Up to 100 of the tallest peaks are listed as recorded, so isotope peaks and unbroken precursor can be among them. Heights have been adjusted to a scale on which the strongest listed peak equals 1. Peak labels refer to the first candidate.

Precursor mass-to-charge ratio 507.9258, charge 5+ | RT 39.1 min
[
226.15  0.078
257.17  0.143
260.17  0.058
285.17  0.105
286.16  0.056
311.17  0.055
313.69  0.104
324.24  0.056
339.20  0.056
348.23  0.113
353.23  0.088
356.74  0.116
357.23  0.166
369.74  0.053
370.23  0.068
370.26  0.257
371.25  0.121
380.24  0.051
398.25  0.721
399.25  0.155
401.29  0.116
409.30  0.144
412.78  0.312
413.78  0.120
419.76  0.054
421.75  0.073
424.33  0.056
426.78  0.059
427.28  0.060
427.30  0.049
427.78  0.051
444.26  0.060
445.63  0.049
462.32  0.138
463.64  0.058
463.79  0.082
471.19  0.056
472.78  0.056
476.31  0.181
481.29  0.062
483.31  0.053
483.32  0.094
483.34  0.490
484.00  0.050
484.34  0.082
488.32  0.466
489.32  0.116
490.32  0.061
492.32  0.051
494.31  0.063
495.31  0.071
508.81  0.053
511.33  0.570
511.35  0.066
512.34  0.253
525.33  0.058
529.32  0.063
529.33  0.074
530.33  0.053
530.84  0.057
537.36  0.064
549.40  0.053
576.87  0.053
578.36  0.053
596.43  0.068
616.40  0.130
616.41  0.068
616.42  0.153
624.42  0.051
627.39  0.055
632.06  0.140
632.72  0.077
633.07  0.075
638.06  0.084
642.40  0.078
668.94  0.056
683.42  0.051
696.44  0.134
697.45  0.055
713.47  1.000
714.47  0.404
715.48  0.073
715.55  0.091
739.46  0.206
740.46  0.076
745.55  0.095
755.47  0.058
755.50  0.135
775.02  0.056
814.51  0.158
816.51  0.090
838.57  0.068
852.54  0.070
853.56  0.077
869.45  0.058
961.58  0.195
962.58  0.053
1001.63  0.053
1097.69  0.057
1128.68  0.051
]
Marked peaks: 401.29 y3, 488.32 y4, 616.41 y5, 713.47 y6, 357.23 y6 2+, 814.51 y7, 961.58 y8, 481.29 y8 2+, 530.84 y9 2+, 638.06 y16 3+, 285.17 b2, 398.25 b3, 511.33 b4, 624.42 b5, 576.87 b9 2+, 696.44 y6-NH3, 348.23 y6-H2O 2+, 472.78 y8-NH3 2+, 578.36 y10-H2O 2+, 380.24 b3-H2O, 494.31 b4-NH3, 616.40 b10-H2O 2+, 852.54 b14-H2O 2+, 257.17 a2, 370.26 a3, 483.34 a4, 596.43 a5, 739.46 int PFRKPL, 399.25 b3 isotope, 484.34 a4 isotope, 489.32 y4 isotope, 490.32 y4 2nd isotope, 512.34 b4 isotope, 697.45 y6-NH3 isotope, 714.47 y6 isotope, 715.48 y6 2nd isotope, 740.46 int PFRKPL isotope, 962.58 y8 isotope
Leading candidate: RQILLPFRKPLIVFTPKSLLR - very high, 99%
Modified residues: none
Elemental formula: C122H207N33O25
Explained intensity: 59%
Cleavages seen: 12 of 20
Measured neutral mass: 2534.593 Da
Residues whose order the peaks leave open: R1-Q2, P6-K9, P10-I12, L19-R21

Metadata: Sample species: Mus musculus. Recorded for this sample: material: cerebellum; extract: endogenous peptide extract. The samples were not digested with a protease. The measurements were made on timsTOF HT.